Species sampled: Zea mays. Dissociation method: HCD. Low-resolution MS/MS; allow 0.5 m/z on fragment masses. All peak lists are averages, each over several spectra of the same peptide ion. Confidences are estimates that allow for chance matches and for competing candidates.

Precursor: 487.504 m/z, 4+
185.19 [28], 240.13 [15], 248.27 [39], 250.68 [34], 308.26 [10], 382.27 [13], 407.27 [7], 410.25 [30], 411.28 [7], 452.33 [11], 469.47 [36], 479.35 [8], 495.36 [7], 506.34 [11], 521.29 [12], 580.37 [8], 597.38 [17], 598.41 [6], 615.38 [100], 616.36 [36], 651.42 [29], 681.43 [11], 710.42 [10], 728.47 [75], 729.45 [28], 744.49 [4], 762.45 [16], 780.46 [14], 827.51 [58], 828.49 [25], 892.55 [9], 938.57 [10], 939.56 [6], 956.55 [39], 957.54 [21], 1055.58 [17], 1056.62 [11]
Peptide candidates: {"ANHSIQQIVEVISDHEK": "99%"}
Chemical formula: C83H135N25O29 | Calculated monoisotopic mass: 1945.9858 Da | Explained intensity: 71% | Order not fixed by the main ion series: A1-S4, I5-Q6, Q7-I8, S13-K17
Interpreted peaks: 308.26 = y5++; 382.27 = a4; 410.25 = b4; 411.28 = b4 13C; 495.36 = a5; 506.34 = b5-NH3; 597.38 = y5-H2O; 615.38 = y5; 616.36 = y5 13C; 651.42 = b6; 710.42 = b13++ or y6-H2O; 728.47 = y6; 729.45 = y6 13C; 762.45 = b7-NH3; 827.51 = y7; 828.49 = y7 13C; 892.55 = b8; 938.57 = y16++ or y8-H2O; 956.55 = y8; 957.54 = y8 13C; 1055.58 = y9; 1056.62 = y9 13C